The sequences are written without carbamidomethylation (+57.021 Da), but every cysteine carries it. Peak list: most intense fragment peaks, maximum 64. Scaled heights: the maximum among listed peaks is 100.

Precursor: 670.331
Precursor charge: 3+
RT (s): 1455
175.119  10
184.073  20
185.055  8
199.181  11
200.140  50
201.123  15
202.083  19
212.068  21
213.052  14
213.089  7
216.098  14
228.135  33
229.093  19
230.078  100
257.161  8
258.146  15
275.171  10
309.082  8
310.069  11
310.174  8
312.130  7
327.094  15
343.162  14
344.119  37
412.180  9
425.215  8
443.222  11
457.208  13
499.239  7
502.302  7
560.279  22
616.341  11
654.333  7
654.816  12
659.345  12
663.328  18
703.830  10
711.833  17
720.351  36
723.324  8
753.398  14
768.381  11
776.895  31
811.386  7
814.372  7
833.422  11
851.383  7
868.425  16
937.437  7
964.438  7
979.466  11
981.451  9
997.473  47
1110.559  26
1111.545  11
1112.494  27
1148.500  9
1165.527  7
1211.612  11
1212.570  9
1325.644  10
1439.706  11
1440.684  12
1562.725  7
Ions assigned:
* 275.171 = y2 +QK
* 502.302 = y4 +NL
* 616.341 = y5 +N
* 753.398 = y6 +H
* 868.425 = y7 +D
* 997.473 = y8 +E
* 499.239 = y8++
* 1110.559 = y9 +I
* 1211.612 = y10 +T
* 1325.644 = y11 +N
* 663.328 = y11++
* 1439.706 = y12 +N
* 720.351 = y12++
* 776.895 = y13++ +I
* 833.422 = y14++ +I
* 230.078 = b2 +ND
* 344.119 = b3 +N
* 457.208 = b4 +I
* 257.161 = y2-H2O
* 258.146 = y2-NH3
* 979.466 = y8-H2O
* 654.333 = y11-H2O++
* 654.816 = y11-NH3++
* 711.833 = y12-NH3++
* 768.381 = y13-NH3++
* 212.068 = b2-H2O
* 213.052 = b2-NH3
* 327.094 = b3-NH3
* 202.083 = a2
* 200.140 = NI-CO internal
* 216.098 = NT internal
* 228.135 = NI internal
* 229.093 = NN internal
* 343.162 = DNI internal
Sequence: NDNIINNTIEDHNNLQK (confidence 99%)
Molecular formula: C82H133N27O32
Bonds covered: 13 of 16
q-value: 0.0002
Residues whose order the peaks leave open: N1-D2, N14-L15, Q16-K17

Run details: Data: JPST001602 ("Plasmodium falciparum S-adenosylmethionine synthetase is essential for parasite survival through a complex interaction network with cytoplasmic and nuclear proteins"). The study characterises S-adenosylmethionine synthetase (PfSAMS) of Plasmodium falciparum with a conditional knockdown and proximity-dependent biotin identification (BioID). Parasite lines expressing PfSAMS fused to GFP-BirA were biotin-labelled, and biotinylated proteins from schizonts or gametocytes were enriched on streptavidin and compared with controls to define the PfSAMS interaction network. Conditions of this sample: organism: Plasmodium falciparum; strain: NF54; extract: streptavidin pull-down of biotinylated proteins; method: nanoLC-MS/MS Orbitrap Exploris 480 DDA positive mode. The peptides result from digestion with trypsin. The spectra were recorded with HCD fragmentation.